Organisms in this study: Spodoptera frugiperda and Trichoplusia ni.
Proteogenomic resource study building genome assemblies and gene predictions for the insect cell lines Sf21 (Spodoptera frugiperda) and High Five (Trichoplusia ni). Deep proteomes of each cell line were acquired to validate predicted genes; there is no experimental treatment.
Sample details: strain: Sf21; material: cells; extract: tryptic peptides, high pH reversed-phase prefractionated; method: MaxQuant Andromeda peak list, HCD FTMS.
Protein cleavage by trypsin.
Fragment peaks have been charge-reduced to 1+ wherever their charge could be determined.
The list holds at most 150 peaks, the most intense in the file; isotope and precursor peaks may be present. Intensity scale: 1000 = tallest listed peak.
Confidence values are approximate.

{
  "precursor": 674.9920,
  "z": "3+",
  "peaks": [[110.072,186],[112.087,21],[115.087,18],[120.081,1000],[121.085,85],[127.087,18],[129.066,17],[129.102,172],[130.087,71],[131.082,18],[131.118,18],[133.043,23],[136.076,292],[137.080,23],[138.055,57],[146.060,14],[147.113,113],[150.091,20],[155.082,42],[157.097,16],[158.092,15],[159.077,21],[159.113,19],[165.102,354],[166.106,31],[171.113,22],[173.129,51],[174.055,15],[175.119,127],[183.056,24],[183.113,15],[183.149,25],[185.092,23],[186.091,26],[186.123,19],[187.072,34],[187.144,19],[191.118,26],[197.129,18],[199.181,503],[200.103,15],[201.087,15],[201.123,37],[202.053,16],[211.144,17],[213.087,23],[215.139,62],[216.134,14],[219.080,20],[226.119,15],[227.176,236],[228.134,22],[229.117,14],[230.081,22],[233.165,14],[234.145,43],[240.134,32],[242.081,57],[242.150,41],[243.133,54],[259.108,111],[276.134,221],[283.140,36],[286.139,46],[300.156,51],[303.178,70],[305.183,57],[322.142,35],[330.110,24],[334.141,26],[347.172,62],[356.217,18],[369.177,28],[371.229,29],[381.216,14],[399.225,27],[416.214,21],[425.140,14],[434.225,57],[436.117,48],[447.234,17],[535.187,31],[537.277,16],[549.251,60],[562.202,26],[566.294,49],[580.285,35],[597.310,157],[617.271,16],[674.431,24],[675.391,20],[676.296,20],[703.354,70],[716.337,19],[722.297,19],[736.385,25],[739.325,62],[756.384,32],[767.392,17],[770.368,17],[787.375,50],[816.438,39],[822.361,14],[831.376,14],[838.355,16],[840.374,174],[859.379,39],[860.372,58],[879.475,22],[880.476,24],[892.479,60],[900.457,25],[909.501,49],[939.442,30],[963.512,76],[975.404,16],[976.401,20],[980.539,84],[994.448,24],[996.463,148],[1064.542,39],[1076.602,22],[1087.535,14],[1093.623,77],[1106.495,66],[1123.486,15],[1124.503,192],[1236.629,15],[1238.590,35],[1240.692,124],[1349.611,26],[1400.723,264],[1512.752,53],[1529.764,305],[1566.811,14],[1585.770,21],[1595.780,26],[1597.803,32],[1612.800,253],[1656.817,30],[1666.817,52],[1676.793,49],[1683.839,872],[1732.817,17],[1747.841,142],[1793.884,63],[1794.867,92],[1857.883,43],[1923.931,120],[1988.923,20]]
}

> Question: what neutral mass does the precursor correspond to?
2021.954 Da, obtained as 3 × (m/z − 1.00728).

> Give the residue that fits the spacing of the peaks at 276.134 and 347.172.
Taking the difference yields 71.038, in agreement with alanine (A), residue mass 71.037.

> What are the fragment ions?
112.09 immonium R-NH3, 120.08 immonium F, 121.09 immonium F iso1, 133.04 immonium C(cam), 158.09 y1-NH3, 175.12 y1, 228.13 int AGV, 242.15 int LAG, 259.11 b2-NH3, 276.13 b2, 347.17 b3, 580.29 y5-NH3, 597.31 y5, 736.39 y6-NH3, 756.38 y13-H2O 2+, 892.48 y8-NH3, 909.50 y8, 963.51 y9-NH3, 980.54 y9, 1076.60 y10-NH3, 1093.62 y10, 1240.69 y11, 1400.72 y12, 1512.75 y13-NH3, 1529.76 y13, 1612.80 y14-CH4SO, 1676.79 y14, 1683.84 y15-CH4SO, 1747.84 y15, 1857.88 y16-H2O

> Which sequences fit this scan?
FQAM[+15.9949]EC[+57.0215]FLAGVRPPNNR
Assignment confidence: 99%

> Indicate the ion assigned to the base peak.
The peak at m/z 120.081 is the ion immonium F, which here means the immonium ion of phenylalanine.

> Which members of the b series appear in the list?
b2 and b3.

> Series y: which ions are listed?
y1, y5, y8, y9, y10, y11, y12, y13, y14 and y15.

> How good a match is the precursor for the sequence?
Taking 674.9927 as the calculated m/z, the error equals -1.1 ppm.